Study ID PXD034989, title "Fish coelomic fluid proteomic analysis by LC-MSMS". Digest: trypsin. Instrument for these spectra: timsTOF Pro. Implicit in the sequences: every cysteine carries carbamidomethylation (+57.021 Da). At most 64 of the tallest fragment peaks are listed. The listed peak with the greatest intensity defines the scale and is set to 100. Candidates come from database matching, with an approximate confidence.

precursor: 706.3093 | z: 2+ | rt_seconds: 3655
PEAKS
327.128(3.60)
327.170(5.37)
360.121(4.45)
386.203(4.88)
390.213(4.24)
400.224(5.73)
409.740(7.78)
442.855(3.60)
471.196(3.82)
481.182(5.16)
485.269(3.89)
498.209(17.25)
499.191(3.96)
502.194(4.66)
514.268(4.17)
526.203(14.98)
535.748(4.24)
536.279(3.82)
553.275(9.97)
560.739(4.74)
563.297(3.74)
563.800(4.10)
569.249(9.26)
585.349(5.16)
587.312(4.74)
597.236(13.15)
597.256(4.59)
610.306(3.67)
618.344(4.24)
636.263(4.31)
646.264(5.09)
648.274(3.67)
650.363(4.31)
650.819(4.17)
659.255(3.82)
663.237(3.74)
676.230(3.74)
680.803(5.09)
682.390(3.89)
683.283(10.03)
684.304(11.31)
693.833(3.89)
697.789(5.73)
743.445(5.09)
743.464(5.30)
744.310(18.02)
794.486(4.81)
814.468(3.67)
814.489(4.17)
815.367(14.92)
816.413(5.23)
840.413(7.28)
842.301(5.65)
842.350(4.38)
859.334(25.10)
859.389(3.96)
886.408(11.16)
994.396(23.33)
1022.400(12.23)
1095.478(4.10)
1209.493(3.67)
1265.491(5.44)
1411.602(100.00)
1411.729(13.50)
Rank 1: [Gln->pyro-Glu]-QYNHAFDYWGK (confidence 99%)
Monoisotopic mass: 1410.5993 Da
Matched intensity: 57%
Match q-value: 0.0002
Protein: Uncharacterized protein LOC109106335 (LOC109106335, A0A9R0A8J6)
Observed mass: 1410.604 Da
Ion assignments: 390.213: y3, 553.275: y4, 815.367: y6, 886.408: y7, 569.249: y9++, 526.203: b4, 597.236: b5, 744.310: b6, 859.334: b7, 1022.400: b8, 1265.491: b10, 560.739: y9-NH3++, 842.301: b7-NH3, 498.209: a4, 994.396: a8, 697.789: precursor-NH3++, 1411.602: precursor, 471.196: internal HAFD